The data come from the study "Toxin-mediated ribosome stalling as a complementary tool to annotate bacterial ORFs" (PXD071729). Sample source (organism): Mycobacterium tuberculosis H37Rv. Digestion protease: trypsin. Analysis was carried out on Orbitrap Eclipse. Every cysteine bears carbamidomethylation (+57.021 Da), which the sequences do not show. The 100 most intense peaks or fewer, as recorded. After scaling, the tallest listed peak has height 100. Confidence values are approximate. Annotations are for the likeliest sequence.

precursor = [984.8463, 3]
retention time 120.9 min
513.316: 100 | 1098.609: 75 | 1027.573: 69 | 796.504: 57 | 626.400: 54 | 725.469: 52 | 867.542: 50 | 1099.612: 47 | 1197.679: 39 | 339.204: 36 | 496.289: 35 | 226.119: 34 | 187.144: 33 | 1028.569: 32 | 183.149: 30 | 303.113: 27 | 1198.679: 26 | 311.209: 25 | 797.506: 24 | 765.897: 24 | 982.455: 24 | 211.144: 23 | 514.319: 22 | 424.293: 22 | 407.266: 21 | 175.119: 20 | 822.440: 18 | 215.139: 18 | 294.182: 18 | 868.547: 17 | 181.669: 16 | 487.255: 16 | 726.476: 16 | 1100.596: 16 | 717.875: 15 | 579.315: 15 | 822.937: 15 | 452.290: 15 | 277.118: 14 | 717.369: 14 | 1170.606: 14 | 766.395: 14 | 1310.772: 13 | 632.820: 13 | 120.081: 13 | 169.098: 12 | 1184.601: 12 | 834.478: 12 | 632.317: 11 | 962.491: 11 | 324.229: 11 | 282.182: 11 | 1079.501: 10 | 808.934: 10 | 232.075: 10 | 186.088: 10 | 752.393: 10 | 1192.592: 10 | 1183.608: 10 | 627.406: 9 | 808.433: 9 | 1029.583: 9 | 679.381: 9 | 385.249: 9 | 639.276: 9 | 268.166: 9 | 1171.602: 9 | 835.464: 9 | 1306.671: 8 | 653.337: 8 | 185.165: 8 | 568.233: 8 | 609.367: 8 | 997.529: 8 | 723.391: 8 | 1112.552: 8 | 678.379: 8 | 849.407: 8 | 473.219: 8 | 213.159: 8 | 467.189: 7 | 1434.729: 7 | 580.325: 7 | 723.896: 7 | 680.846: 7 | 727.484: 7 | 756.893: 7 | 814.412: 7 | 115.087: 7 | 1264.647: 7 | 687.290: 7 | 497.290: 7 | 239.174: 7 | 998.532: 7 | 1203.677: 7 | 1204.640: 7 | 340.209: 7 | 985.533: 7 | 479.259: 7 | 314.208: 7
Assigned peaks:
- 294.182: y2 +FK
- 407.266: y3 +L
- 579.315: y5 +GD
- 678.379: y6 +V
- 834.478: y8 +GV
- 997.529: y9 +Y
- 1112.552: y10 +D
- 1183.608: y11 +A
- 215.139: b2 +TI
- 314.208: b3 +V
- 385.249: b4 +A
- 1170.606: b11
- 1264.647: b24-H2O^2
- 187.144: a2
- 120.081: imm(F)
- 998.532: y9 iso1
- 1171.602: b11 iso1
- 1184.601: y11 iso1
Proposed peptide: TIVAVNKDEEAPIFEIADYGVVGDLFK
P(correct): 0.90
PTMs: none; Formula: C136H210N30O43; Error: +0.1 ppm; Matched intensity: 13%; Bond coverage: 12 of 26; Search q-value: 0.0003; Organism: Mycobacterium tuberculosis; Stretches of unproven order: T1-I2, V5-A11, P12-I16, G20-V21, G23-D24, F26-K27
Likely interfering peptide: LGPAITELATHVDDPLLVACAAVLPQLR, charge 3, m/z 985.21; its peaks: y1 175.119, b3 268.166, b4 339.204, b5 452.290, y4 513.316, y5 626.400, y6 725.469, y7 796.504, y8 867.542, y9 1027.573, y10 1098.609, y11 1197.679, b12 1203.677, y12 1310.772